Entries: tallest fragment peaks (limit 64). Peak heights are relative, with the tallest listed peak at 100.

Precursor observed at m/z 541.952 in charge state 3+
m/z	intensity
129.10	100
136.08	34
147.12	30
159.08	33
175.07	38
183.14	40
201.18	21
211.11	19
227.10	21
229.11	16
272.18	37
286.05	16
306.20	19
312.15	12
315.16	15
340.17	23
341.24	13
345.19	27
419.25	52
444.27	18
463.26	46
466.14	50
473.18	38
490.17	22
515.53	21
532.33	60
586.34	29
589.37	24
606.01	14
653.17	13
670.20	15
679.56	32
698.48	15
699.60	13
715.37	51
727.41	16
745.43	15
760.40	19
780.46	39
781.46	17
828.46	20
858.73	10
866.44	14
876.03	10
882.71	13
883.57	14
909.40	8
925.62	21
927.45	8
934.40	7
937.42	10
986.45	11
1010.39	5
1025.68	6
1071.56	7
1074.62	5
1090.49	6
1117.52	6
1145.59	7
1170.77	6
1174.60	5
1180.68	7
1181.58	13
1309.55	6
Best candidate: VSKEPSSETFLLMR (confidence 99%)
Explained intensity: 35%; Source protein: Uncharacterized protein LOC100158394 isoform X1 (gatad2a.S, A0A8J0U284); Protein's organism: Xenopus laevis; Neutral mass: 1622.834 Da; Stretches of unproven order: V1-K3, P5-S7
Ion assignments:
a2	159.08
y1	175.07
y2	306.20
b3 or b6++	315.16
y5++	340.17
y3	419.25
b4	444.27
b9++	473.18
y4	532.33
y5	679.56
b7	715.37
y6	780.46
y6 isotope	781.46
y7	909.40
b9-H2O	927.45
b10-H2O	1074.62
y10	1180.68
y11	1309.55

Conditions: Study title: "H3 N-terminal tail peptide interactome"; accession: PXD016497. Taxon: Xenopus laevis. Experimental condition: material: egg extract; extract: biotinylated H3.3 N-terminal tail peptide pull-down, streptavidin beads. Protein cleavage by trypsin. Recorded with HCD fragmentation (instrument: Orbitrap Fusion). Expect fragment mass errors of up to 0.5 m/z.